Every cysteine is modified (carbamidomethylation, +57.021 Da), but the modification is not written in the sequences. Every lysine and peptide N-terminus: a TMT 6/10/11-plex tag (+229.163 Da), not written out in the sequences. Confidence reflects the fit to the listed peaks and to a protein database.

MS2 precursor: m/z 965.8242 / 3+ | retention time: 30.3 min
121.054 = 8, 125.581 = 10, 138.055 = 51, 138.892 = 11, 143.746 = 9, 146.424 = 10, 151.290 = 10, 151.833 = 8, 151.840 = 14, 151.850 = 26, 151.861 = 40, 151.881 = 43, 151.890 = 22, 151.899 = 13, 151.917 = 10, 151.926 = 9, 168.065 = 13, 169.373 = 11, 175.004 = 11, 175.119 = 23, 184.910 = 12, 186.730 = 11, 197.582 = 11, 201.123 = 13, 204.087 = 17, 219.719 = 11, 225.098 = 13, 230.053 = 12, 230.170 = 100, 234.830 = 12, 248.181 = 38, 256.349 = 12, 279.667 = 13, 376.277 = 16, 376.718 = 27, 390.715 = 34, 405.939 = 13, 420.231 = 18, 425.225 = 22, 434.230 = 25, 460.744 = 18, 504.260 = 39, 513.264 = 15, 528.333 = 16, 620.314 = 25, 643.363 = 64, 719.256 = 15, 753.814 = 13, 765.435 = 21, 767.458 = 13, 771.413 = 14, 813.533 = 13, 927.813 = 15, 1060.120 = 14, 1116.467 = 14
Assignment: GLQDHSASVDLDSSTSSTLSNTSK
Probability correct: 0.90
Modified residues: only the fixed ones
Monoisotopic mass: 2894.4511 Da
Error: -0.1 ppm
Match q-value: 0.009
From protein: TBC1 domain family member 1 (Tbc1d1, A0A8I5ZMX5)
Residues: 514-537
What each peak is:
  376.277 y1
  765.435 y5
  528.333 b3
  643.363 b4
  390.715 b5 2+
  434.230 b6 2+
  513.264 b8 2+
  620.314 b10 2+
  425.225 b6-H2O 2+
  460.744 b7-H2O 2+
  504.260 b8-H2O 2+
  230.170 tag ion

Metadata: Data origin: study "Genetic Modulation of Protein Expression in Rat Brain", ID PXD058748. Source species: Rattus norvegicus. Experimental condition: material: whole brain. Digestion protease: trypsin. Fragment spectra were generated by HCD and measured on Orbitrap Fusion.